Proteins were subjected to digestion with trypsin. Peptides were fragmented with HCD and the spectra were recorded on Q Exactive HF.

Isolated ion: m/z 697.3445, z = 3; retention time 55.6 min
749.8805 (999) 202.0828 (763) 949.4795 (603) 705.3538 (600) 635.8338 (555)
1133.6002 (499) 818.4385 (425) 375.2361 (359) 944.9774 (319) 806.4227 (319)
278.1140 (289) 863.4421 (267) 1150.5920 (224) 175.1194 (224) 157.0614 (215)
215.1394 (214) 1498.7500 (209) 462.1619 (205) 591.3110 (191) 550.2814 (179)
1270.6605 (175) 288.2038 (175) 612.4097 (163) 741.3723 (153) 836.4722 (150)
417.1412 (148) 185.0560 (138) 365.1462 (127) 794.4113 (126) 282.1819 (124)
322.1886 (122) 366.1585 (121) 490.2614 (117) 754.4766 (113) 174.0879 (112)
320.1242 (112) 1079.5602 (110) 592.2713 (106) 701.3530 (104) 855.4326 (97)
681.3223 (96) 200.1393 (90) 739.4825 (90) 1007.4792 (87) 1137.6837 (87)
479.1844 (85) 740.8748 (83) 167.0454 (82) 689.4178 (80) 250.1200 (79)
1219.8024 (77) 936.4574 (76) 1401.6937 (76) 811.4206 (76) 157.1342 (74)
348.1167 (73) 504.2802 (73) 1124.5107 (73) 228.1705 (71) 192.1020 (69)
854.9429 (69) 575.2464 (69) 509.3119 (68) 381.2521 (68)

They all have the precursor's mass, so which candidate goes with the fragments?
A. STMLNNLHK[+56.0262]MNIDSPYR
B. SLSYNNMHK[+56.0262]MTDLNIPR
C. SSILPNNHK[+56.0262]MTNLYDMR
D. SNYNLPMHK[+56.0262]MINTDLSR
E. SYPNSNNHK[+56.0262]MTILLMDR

D. A count of matched b and y ions gives 2 for A, 1 for B, 2 for C, 21 for D and 1 for E.

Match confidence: 0.90
Peak identities: y(12)^2 (749.8805) | b(2) (202.0828) | y(8) (949.4795) | y(6) (705.3538) | y(10)^2 (635.8338) | y(9) (1133.6002) | y(7) (818.4385) | y(3) (375.2361) | y(15)^2 (944.9774) | y(13)^2 (806.4227) | internal-NY (278.1140) | y(14)^2 (863.4421) | y(1) (175.1194) | y(12) (1498.7500) | b(4)-17 (462.1619) | y(5) (591.3110) | internal-PMHK[+56.0262] (550.2814) | y(10) (1270.6605) | y(12)-17^2 (741.3723) | b(2)-17 (185.0560) | b(3) (365.1462) | internal-PMHK[+56.0262]MI (794.4113) | internal-HK[+56.0262] (322.1886) | internal-PMH (366.1585) | y(4) (490.2614) | a(2) (174.0879) | b(5) (592.2713) | y(11)^2 (701.3530) | internal-PMHK[+56.0262]M (681.3223) | b(4) (479.1844) | y(12)-18^2 (740.8748) | internal-NY-28 (250.1200) | y(15)-17^2 (936.4574) | y(11) (1401.6937) | b(3)-17 (348.1167) | b(5)-17 (575.2464)